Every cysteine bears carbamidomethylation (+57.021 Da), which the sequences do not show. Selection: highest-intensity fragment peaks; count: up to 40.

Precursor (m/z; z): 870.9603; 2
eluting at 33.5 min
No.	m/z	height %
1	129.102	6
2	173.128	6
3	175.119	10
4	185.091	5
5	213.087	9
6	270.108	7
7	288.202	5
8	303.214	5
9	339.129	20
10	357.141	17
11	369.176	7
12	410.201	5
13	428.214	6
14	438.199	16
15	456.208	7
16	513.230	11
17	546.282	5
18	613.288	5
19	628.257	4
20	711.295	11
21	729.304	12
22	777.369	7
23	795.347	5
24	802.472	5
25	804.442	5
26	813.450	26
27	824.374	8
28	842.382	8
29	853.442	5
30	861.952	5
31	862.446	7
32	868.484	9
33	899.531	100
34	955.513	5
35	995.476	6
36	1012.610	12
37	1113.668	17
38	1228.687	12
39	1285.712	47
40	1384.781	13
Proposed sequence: DPGSVGDTIPSAELVKR (99%)
Precursor mass error: +0.4 ppm; Share of listed intensity explained: 84%; Cleavages seen: 12 of 16
Fragment ions: {"y1": 175.12, "a2": 185.09, "b2": 213.09, "b3": 270.11, "y2": 303.21, "b4-H2O": 339.13, "b4": 357.14, "a5": 428.21, "b5-H2O": 438.20, "b5": 456.21, "b6": 513.23, "b7": 628.26, "b8-H2O": 711.30, "b8": 729.30, "y7": 802.47, "y16-H2O(2+)": 804.44, "y16(2+)": 813.45, "b9-H2O": 824.37, "b9": 842.38, "p-H2O(2+)": 861.95, "p-NH3(2+)": 862.45, "y8": 899.53, "y9": 1012.61, "y10": 1113.67, "y11": 1228.69, "y12": 1285.71, "y13": 1384.78}

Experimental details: Experimental condition: run type: standard. How were the ions fragmented? By HCD. The peptides are synthetic standards.